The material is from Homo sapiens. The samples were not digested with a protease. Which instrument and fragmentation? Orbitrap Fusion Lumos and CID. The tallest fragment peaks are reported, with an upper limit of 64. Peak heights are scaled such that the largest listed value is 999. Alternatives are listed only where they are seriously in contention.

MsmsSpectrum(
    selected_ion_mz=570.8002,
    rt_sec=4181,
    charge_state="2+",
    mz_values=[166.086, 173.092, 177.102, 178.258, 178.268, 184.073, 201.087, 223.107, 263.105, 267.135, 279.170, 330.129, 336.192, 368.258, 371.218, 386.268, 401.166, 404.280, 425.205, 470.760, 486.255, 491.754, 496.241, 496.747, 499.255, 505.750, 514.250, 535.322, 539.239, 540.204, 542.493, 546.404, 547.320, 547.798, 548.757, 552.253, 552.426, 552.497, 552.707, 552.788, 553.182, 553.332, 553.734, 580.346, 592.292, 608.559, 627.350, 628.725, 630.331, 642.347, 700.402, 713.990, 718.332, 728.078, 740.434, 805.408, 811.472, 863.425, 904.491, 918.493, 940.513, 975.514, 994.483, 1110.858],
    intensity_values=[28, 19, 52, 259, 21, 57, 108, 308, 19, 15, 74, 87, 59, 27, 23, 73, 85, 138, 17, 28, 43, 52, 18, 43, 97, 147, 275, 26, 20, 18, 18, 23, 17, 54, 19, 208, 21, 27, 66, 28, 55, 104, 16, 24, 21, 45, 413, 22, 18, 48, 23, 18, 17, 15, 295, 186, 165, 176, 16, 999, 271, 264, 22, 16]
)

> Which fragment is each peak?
{"b8": 918.493, "y5": 627.350, "y2": 223.107, "y6": 740.434, "b5": 514.250, "y8": 940.513, "b9": 975.514, "b7": 805.408, "y7": 811.472, "b2": 201.087, "y4": 499.255, "b3": 330.129, "b4": 401.166, "y3": 336.192, "b6": 642.347, "a5": 486.255, "y1": 166.086, "y8++": 470.760, "a2": 173.092, "b5-H2O": 496.241}

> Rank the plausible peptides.
AEEALKYIGF - very strong

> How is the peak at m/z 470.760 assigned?
The annotation at m/z 470.760 is y8++, which stands for the last 8 residues (EALKYIGF), charge 2+.

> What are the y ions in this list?
y1, y2, y3, y4, y5, y6, y7 and y8.

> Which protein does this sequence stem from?
Intraflagellar transport protein 57 homolog (IFT57, Q9NWB7), residues 152 to 161.